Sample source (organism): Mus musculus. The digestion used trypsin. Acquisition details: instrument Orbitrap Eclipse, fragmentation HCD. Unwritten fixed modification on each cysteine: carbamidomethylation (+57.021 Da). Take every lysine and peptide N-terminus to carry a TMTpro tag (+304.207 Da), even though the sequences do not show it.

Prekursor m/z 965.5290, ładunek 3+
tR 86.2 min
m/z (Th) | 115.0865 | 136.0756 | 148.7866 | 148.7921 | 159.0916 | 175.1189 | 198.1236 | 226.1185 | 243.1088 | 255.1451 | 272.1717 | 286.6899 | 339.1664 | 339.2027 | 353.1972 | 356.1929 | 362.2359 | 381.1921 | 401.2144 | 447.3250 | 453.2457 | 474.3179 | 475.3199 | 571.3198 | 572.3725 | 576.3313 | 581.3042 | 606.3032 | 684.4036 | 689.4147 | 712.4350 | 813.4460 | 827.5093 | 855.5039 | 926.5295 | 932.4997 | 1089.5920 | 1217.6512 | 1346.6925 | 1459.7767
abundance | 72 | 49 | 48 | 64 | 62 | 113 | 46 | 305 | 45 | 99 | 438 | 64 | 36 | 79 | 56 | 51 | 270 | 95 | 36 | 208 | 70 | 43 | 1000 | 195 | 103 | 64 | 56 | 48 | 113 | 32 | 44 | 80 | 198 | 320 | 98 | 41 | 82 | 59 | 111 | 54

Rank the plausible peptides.
GLPPWPQLNQLEQYLEIGLEPR - confident, 99%

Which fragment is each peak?
136.08 [imm Y], 159.09 [imm W], 175.12 [y1], 198.12 [internal PQ-CO], 226.12 [internal PQ], 243.11 [internal NQ], 255.15 [y2-NH3], 272.17 [y2], 339.20 [internal PQL], 356.19 [internal QLN], 362.24 [b1], 381.19 [internal PPW], 401.21 [y3], 447.33 [a2], 453.25 [internal PQLN], 475.32 [b2], 571.32 [y5], 572.37 [b3], 581.30 [internal PQLNQ], 606.30 [internal PPWPQ], 684.40 [y6], 813.45 [y7], 827.51 [a5], 855.50 [b5], 926.53 [y8], 1089.59 [y9], 1217.65 [y10], 1346.69 [y11], 1459.78 [y12]

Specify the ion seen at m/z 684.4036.
It is y6 at m/z 684.4036: the last 6 residues (IGLEPR), charge 1+.

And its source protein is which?
Carboxylesterase 3A (Ces3a, Q63880), residues 513 to 534.

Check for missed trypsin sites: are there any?
None present.